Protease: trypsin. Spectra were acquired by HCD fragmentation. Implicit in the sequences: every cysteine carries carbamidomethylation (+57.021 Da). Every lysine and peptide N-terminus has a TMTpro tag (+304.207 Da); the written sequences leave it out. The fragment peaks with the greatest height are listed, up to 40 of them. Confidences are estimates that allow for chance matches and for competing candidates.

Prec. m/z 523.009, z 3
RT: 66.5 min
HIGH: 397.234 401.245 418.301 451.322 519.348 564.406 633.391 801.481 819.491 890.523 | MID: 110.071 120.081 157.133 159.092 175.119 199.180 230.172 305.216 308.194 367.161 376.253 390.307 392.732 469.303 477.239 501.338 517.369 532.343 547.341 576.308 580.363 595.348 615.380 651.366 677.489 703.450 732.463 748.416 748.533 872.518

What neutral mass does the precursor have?
1566.005 Da, from (m/z − 1.00728) × 3.

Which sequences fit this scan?
ITNVSAIIK (0.99)

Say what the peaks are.
305.216,intact tag
390.307,a1
418.301,b1
451.322,y1
501.338,b2-H2O
519.348,b2
564.406,y2
615.380,b3-H2O
633.391,b3
677.489,y3
732.463,b4
748.533,y4
801.481,b5-H2O
819.491,b5
872.518,b6-H2O
890.523,b6

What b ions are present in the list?
b1, b2, b3, b4, b5 and b6.

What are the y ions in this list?
y1, y2, y3 and y4.